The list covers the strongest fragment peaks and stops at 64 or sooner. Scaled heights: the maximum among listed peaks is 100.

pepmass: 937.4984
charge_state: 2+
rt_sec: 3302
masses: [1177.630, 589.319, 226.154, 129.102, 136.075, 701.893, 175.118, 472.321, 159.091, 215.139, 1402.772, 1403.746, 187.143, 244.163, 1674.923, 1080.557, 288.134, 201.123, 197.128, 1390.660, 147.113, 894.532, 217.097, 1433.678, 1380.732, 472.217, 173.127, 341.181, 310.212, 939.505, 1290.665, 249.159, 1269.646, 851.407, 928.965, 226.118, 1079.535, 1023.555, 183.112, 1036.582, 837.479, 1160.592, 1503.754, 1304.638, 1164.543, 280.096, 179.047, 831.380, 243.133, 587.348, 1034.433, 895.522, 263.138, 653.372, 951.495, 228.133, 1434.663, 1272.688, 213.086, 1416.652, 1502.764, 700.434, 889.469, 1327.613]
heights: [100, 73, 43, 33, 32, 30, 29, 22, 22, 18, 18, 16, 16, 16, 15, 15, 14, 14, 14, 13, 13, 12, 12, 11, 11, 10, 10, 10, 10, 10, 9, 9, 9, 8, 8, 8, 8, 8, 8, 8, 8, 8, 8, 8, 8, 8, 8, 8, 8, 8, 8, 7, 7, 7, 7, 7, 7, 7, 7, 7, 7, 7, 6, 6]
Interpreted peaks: {"159.091": "immonium W", "175.118": "y1", "213.086": "DP internal", "226.154": "PK internal", "341.181": "DPK internal", "472.217": "b4", "472.321": "y4", "587.348": "y5", "589.319": "y11^2", "653.372": "y12^2", "700.434": "y6", "701.893": "y13^2", "837.479": "y7", "1023.555": "y9", "1160.592": "y11-NH3", "1177.630": "y11", "1269.646": "b12-H2O", "1402.772": "y13"}
Peptide call: LGWDPKPGEGHLDALLR, 0.99
Modified residues: none; Calculated mass: 1872.9846 Da; Share of listed intensity explained: 45%; Bonds covered: 9 of 16; Protein match: Puromycin-sensitive aminopeptidase (NPEPPS, P55786); Protein positions: 690-706; Organism: Homo sapiens

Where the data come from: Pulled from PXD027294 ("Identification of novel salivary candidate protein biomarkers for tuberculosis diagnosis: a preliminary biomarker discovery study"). Organism: Homo sapiens. Saliva from people presenting with symptoms suggestive of tuberculosis was profiled by label-free shotgun proteomics to find candidate diagnostic protein biomarkers. Eleven confirmed TB cases were age-matched with eleven patients with other respiratory diseases, and pooled TB and non-TB samples were also run. Recorded for this sample: material: saliva. Proteins were proteolysed with trypsin. The peptide ions were fragmented by HCD; the mass spectrometer was Q Exactive.